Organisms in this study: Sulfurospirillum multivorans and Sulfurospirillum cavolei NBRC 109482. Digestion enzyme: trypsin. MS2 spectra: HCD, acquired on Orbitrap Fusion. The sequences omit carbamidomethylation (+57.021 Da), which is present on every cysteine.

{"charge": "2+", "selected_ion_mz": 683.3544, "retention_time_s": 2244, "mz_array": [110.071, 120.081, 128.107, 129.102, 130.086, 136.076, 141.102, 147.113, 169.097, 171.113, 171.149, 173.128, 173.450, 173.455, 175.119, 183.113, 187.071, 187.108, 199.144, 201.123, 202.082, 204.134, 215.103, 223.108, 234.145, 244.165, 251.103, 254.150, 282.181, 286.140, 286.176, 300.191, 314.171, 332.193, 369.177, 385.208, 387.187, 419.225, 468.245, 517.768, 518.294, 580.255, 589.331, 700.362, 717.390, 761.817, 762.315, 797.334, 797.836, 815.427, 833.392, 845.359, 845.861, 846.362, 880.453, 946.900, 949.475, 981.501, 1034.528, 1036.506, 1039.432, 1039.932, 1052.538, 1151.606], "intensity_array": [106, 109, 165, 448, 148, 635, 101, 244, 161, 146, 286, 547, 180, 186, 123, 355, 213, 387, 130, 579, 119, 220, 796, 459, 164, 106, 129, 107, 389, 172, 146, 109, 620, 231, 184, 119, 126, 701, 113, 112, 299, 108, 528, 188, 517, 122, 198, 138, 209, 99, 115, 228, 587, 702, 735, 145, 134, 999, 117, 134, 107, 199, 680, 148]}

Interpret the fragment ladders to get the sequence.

Since the precursor at m/z 683.3544 has charge 2+, its neutral mass is 1364.694 Da.

The y series goes from the C-terminus, and its starting value is water plus a proton (19.018):
y1 147.113: +128.095 = K
y2 204.134: +57.021 = G
y(n) 332.193: +128.059 = maybe Q, or A + G; order not shown
y(n) 419.225: +87.032 = S
y(n) 518.294: +99.069 = V
y(n) 589.331: +71.037 = A
y(n) 717.390: +128.059 = Q
y(n) 880.453: +163.063 = Y
y(n) 981.501: +101.048 = T
y(n) 1052.538: +71.037 = A
y(n) 1151.606: +99.068 = V
Spacing between the final y ion and MH+: 214.10 = maybe D + V; order not shown

b series read N-terminus first; origin at a proton (1.007):
b2 215.103: +214.096 = maybe D + V; order not shown
b3 314.171: +99.068 = V
b4 385.208: +71.037 = A

From these steps alone: [214.096]VATYQAVS[128.059]GK.

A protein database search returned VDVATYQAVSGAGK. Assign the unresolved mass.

- VD: calculated 214.095, observed 214.096
- GA: calculated 128.059, observed 128.059
Its calculated mass is 1364.694 Da, and the precursor gives 1364.694.

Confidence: 99%
Identified fragments: 981.50 [y10]; 215.10 [b2]; 880.45 [y9]; 419.23 [y5]; 1052.54 [y11]; 136.08 [immonium Y]; 314.17 [b3]; 589.33 [y7]; 717.39 [y8]; 129.10 [y1-H2O]; 187.11 [a2]; 518.29 [y6]; 147.11 [y1]; 332.19 [y4]; 204.13 [y2]; 700.36 [y8-NH3]; 286.14 [internal-DVA]; 130.09 [y1-NH3]; 1151.61 [y12]; 286.18 [a3]; 171.11 [internal-VA]; 387.19 [internal-DVAT]; 385.21 [b4]; 468.25 [b5-H2O]; 517.77 [y11-H2O++]